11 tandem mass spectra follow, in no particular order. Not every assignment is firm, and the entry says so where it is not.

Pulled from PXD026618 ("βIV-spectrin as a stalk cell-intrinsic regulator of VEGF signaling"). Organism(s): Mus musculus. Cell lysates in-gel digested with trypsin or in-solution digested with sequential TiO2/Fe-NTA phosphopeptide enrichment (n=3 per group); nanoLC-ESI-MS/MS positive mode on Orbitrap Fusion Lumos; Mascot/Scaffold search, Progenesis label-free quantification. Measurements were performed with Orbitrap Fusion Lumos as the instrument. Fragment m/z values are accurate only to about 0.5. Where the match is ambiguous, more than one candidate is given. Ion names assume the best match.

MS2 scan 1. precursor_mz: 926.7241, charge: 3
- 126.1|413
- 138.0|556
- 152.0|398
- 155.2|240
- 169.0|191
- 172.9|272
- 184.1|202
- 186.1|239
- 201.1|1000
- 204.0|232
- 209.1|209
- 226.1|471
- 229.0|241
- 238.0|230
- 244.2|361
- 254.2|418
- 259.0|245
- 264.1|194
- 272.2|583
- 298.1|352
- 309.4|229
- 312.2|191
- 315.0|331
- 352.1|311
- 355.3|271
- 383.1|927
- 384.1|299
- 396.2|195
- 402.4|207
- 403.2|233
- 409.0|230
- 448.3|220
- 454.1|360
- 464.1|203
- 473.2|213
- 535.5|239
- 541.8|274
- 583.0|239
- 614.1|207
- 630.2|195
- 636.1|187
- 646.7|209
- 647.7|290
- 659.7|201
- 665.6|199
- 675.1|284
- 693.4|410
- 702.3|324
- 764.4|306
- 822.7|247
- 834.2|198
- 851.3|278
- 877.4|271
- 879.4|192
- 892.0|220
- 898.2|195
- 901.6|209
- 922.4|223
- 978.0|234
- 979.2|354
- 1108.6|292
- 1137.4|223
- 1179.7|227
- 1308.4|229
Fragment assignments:
244.2 → y2 +PK
693.4 → y7
764.4 → y8 +A
922.4 → y10 +AS
979.2 → y11 +G
1108.6 → y12 +E
1179.7 → y13 +A
1308.4 → y14 +E
901.6 → y19^2
254.2 → b3 +(-h2o)-EAA
383.1 → b4 +E
454.1 → b5 +A
155.2 → a2
226.1 → a3 or y2-H2O
851.3 → y9 or b18-H3PO4^2
384.1 → b4+i
Plausible peptides:
  (-h2o)-EAAEAEPAEPSS(ph)PAAEAEGASASSTSSPK, 75%
  (-h2o)-EAAEAEPAEPS(ph)SPAAEAEGASASSTSSPK, 20%
Protein match: Myristoylated alanine-rich C-kinase substrate (Marcks, P26645); Protein's organism: Mus musculus

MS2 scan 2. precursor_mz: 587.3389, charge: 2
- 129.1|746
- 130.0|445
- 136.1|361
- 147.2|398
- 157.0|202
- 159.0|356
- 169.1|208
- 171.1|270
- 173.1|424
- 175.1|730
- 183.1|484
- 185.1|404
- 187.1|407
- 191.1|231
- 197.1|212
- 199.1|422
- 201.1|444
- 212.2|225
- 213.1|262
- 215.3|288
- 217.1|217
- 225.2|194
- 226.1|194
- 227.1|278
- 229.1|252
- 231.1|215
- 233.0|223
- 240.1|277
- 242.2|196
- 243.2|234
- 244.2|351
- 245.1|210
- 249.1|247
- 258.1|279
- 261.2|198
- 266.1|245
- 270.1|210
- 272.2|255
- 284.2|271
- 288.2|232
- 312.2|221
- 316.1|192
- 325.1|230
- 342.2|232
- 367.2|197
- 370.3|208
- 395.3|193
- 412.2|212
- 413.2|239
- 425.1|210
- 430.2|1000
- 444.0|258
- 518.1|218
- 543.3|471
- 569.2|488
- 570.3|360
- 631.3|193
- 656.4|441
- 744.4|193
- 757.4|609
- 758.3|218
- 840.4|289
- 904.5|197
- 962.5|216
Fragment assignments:
175.1 → y1 +R
430.2 → y4 +PAS
543.3 → y5 +L
272.2 → y5^2
656.4 → y6 +L
757.4 → y7 +T
904.5 → y8 +M(ox)
171.1 → b2 +LG
270.1 → b3 +V
518.1 → b5 +M(ox)T
631.3 → b6 +L
744.4 → b7 +L
157.0 → y1-H2O
316.1 → y3-NH3
413.2 → y4-NH3
242.2 → a3
758.3 → y7+i
Plausible peptides:
  LGVM(ox)TLLPASR, 99%
Share of listed intensity explained: 30%

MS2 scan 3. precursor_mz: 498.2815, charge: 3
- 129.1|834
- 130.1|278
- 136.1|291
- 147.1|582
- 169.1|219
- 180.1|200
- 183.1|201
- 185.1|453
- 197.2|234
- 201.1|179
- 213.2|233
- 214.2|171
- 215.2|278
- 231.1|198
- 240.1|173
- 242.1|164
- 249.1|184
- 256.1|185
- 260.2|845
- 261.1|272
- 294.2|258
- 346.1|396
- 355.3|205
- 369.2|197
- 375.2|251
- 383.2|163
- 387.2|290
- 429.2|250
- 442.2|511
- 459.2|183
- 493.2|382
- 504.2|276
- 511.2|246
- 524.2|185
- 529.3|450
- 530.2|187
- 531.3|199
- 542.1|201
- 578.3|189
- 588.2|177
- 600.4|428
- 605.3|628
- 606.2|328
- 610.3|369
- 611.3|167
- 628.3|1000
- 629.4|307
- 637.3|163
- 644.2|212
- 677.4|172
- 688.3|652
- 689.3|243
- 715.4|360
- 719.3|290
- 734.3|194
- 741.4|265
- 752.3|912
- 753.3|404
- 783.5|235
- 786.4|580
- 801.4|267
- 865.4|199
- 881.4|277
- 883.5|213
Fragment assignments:
147.1 → y1 +K
260.2 → y2 +I
375.2 → y3 +D
504.2 → y4 +E
605.3 → y5 +T
752.3 → y6 +M(ox)
865.4 → y7 +I
242.1 → b2 +KI
355.3 → b3 +I
442.2 → b4 +S
529.3 → b5 +S
628.3 → b6 +V
741.4 → b7 +I
129.1 → y1-H2O
588.2 → y5-NH3
511.2 → b5-H2O
530.2 → b5+i
606.2 → y5+i
629.4 → b6+i
753.3 → y6+i
Plausible peptides:
  KIISSVIM(ox)TEDIK, 99%
Share of listed intensity explained: 43%; Protein match: Eukaryotic translation initiation factor 4 gamma 1 (Eif4g1, Q6NZJ6); Protein's organism: Mus musculus

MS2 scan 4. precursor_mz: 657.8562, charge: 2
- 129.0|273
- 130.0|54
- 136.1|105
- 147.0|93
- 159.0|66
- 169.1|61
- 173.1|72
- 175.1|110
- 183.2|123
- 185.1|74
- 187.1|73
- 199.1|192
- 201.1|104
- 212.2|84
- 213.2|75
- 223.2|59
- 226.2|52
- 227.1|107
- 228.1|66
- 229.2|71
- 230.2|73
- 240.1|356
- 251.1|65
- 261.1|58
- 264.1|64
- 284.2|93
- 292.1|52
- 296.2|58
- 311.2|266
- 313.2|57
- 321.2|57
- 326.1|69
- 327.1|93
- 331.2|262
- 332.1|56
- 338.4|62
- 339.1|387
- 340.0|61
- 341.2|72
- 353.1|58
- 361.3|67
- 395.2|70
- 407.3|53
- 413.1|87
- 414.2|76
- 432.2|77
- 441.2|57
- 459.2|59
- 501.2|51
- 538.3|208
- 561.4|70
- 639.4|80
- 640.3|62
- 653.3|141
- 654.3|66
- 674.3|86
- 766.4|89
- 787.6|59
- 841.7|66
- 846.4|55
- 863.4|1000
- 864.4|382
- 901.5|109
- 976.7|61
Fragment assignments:
175.1 → y1 +R
538.3 → y4 +SIY
653.3 → y5 +D
327.1 → y5^2
766.4 → y6 +L
863.4 → y7 +P
432.2 → y7^2
976.7 → y8 +L
240.1 → b2 +(pyro)-QQ
339.1 → b3 +V
223.2 → b2-NH3
212.2 → a2
311.2 → a3
136.1 → imm. Y
654.3 → y5+i
Plausible peptides:
  (pyro)-QQVLPLDSIYR, 99%
Share of listed intensity explained: 42%; Protein match: Structural maintenance of chromosomes flexible hinge domain-containing protein 1 (Smchd1, Q6P5D8); Protein's organism: Mus musculus

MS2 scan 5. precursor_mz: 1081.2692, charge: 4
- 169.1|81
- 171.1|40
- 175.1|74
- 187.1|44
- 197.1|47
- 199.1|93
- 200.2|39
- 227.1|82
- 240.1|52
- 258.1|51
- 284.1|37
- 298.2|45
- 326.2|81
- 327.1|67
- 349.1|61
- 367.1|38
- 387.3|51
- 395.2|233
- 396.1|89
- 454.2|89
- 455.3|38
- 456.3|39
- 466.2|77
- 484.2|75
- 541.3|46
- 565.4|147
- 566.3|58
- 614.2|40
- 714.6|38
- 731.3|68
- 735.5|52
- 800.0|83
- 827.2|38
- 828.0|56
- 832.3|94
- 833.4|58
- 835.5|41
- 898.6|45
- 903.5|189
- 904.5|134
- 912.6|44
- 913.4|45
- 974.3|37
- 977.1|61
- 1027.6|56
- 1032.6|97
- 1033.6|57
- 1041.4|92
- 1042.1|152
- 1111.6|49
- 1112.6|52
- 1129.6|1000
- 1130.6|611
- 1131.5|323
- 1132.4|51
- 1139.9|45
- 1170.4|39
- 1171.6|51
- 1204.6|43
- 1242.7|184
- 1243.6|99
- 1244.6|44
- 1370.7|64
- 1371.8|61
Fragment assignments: nothing assigned
Plausible peptides: no peptide assigned

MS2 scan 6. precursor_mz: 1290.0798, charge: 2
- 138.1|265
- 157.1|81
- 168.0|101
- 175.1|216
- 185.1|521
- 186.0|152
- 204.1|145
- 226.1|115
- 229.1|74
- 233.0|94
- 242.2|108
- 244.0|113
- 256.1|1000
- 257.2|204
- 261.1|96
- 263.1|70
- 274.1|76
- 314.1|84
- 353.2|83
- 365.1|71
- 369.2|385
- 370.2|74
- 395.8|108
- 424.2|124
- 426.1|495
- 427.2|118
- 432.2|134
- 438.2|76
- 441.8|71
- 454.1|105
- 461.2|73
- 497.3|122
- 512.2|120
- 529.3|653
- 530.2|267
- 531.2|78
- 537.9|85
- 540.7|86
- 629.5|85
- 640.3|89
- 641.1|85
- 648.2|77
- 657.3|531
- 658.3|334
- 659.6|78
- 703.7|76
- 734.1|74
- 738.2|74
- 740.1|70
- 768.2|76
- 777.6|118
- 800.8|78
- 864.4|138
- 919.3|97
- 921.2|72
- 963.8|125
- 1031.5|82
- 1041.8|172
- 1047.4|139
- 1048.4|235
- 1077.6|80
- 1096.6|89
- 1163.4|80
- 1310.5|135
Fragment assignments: nothing assigned
Plausible peptides: none found

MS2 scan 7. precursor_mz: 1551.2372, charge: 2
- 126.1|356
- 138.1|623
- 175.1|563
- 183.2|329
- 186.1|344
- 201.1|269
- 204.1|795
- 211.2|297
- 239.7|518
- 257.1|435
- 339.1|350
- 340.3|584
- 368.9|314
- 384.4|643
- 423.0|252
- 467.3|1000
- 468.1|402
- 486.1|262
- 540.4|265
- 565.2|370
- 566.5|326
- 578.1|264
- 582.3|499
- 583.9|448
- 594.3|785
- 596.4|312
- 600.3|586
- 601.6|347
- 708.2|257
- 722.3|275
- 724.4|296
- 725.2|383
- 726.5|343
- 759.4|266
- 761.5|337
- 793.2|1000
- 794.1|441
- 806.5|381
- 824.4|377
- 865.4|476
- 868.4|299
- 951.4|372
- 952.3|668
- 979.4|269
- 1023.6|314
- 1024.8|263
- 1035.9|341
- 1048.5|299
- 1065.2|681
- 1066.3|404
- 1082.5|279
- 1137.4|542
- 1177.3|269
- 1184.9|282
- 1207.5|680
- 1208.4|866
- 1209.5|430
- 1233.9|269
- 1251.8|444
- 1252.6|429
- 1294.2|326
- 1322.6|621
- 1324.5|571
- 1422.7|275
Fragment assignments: nothing assigned
Plausible peptides: no confident match

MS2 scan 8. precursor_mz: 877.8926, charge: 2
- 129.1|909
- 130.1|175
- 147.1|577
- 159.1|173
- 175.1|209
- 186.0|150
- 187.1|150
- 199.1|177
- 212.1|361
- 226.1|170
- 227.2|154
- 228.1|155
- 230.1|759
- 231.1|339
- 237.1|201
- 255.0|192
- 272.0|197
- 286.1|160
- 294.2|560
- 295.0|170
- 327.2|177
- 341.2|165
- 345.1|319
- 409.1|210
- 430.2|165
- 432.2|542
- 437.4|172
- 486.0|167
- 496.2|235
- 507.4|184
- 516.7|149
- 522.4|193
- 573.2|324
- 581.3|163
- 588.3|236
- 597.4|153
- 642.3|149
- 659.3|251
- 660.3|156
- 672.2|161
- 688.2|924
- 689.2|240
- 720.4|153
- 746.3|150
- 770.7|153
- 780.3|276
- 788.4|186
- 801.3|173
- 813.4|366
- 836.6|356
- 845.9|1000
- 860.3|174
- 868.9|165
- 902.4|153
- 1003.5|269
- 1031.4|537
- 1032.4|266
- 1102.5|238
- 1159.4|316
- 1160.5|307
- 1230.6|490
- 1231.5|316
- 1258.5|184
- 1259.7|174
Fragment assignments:
147.1 → y1 +K
294.2 → y2 +M(ox)
409.1 → y3 +D
496.2 → y4 +S
573.2 → b4
688.2 → b5 +D
801.3 → b6 +L
902.4 → b7 +T
1031.4 → b8 +E
1102.5 → b9 +A
1159.4 → b10 +G
1258.5 → b11 +V
129.1 → y1-H2O
255.0 → b2-NH3
430.2 → a3
159.1 → imm. W
689.2 → b5+i
1032.4 → b8+i
1259.7 → b11+i
Plausible peptides:
  DRWDDLTEAGVSDM(ox)K isolated at M+1, 99%
Share of listed intensity explained: 37%; Protein match: Podocalyxin (Podxl, Q9R0M4); Protein's organism: Mus musculus

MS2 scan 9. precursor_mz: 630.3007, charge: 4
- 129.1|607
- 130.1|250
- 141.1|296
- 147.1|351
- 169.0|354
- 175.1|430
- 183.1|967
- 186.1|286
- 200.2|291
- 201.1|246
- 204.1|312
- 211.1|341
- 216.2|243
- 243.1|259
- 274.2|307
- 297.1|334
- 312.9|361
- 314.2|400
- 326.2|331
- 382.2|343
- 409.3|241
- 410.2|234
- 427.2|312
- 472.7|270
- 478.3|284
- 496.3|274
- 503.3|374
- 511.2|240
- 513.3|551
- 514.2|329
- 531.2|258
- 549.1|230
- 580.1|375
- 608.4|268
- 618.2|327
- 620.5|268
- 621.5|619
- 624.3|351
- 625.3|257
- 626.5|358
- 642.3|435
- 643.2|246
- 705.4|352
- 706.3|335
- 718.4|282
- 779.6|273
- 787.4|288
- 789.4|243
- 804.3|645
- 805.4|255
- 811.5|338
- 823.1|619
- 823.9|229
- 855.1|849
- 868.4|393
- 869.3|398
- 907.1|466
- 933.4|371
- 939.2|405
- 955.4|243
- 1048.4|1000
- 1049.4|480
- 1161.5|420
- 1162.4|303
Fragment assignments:
147.1 → y1 +K
204.1 → y2 +G
868.4 → y8
811.5 → y15^2
855.1 → y16^2 +S
939.2 → y18^2 +PA
243.1 → b2 +QN
314.2 → b3 +A
427.2 → b4 +I
642.3 → b6 +SQ
869.3 → b17^2
580.1 → b17^3
129.1 → y1-H2O
186.1 → y2-H2O
409.3 → b4-H2O
496.3 → b5-H2O
Plausible peptides:
  QNAISQPASGSTFSHHSMVSM(ox)LGK, 70%
  QNAISQPASGSTFSHHSM(ox)VSMLGK, 30%
Protein match: Ubiquitin-associated protein 2-like (Ubap2l, Q80X50); Protein's organism: Mus musculus

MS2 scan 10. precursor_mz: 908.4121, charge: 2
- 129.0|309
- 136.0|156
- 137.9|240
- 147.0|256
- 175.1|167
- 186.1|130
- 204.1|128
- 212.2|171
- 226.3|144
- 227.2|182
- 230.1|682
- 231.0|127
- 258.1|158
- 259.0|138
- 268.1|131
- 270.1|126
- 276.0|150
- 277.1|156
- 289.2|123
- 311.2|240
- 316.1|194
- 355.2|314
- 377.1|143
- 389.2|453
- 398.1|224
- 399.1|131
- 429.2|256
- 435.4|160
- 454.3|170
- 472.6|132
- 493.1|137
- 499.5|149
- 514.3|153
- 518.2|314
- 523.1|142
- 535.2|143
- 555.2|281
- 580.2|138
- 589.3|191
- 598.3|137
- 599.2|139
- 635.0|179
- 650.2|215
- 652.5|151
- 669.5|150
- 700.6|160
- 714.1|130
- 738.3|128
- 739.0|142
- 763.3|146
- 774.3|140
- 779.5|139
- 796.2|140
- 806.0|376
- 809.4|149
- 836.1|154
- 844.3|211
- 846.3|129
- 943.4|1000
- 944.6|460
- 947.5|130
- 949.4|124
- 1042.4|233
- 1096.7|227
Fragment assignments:
147.0 → y1 +K
276.0 → y2 +E
389.2 → y3 +L
518.2 → y4 +E
589.3 → y5 +A
846.3 → y7 +EQ
943.4 → y8 +P
1042.4 → y9 +V
311.2 → b2 +YM(ox)
774.3 → b6
129.0 → y1-H2O
258.1 → y2-H2O
523.1 → b4-NH3
944.6 → y8+i
Plausible peptides:
  YM(ox)TQM(ox)SVPEQAELEK, 99%
Share of listed intensity explained: 32%; Protein match: Pericentriolar material 1 protein (Pcm1, Q9R0L6); Protein's organism: Mus musculus

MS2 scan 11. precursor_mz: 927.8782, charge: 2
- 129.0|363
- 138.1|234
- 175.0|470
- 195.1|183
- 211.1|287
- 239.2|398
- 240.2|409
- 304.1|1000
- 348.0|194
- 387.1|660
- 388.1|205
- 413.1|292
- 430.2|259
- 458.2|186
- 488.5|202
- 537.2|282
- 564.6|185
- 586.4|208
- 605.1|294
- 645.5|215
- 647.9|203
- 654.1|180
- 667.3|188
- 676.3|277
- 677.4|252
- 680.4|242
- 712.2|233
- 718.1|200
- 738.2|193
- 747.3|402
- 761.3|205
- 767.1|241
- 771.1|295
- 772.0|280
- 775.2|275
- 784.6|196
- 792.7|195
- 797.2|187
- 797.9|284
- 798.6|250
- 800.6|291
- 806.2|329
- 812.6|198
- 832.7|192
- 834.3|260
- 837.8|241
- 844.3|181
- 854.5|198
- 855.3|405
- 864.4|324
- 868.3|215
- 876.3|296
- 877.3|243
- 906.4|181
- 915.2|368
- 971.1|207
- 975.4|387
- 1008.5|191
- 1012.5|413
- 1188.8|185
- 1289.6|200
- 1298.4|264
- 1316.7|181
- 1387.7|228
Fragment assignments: nothing assigned
Plausible peptides: no confident match